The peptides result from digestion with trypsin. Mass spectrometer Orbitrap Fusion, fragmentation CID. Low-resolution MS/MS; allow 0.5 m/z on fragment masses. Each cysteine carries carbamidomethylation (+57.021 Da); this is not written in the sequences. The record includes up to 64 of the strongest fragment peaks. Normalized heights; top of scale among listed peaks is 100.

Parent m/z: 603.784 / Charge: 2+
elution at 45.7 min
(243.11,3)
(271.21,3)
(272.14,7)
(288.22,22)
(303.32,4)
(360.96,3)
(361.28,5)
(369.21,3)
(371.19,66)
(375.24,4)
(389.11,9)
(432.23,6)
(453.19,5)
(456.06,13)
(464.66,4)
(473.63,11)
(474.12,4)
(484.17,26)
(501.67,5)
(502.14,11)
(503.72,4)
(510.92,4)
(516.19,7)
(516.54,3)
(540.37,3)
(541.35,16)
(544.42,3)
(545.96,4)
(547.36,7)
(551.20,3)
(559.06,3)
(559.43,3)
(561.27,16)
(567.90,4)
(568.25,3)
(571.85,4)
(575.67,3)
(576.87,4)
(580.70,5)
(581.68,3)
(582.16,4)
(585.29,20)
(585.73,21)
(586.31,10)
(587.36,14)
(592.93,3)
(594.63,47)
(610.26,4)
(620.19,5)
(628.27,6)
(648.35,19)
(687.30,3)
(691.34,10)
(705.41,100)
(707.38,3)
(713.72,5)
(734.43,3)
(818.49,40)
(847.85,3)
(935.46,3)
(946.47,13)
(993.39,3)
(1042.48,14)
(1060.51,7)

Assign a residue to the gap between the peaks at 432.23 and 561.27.
Measured gap 129.04 versus residue mass 129.04: a match to glutamate (E).

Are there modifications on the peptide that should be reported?
None.

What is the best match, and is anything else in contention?
EMQLGSEEGVK
ID confidence: 0.99

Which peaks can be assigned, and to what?
- 243.11: b2-H2O
- 303.32: y3
- 371.19: b3-H2O
- 389.11: b3
- 432.23: y4
- 473.63: y9(2+)
- 484.17: b4-H2O
- 502.14: b4
- 541.35: b5-H2O
- 561.27: y5
- 594.63: p-H2O(2+)
- 628.27: b6-H2O
- 648.35: y6
- 687.30: y7-H2O
- 705.41: y7
- 818.49: y8
- 946.47: y9
- 1042.48: b10-H2O

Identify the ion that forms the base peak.
The ion at m/z 705.41 is y7, corresponding to the last 7 residues (GSEEGVK), charge 1+.

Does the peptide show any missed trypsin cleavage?
None were missed.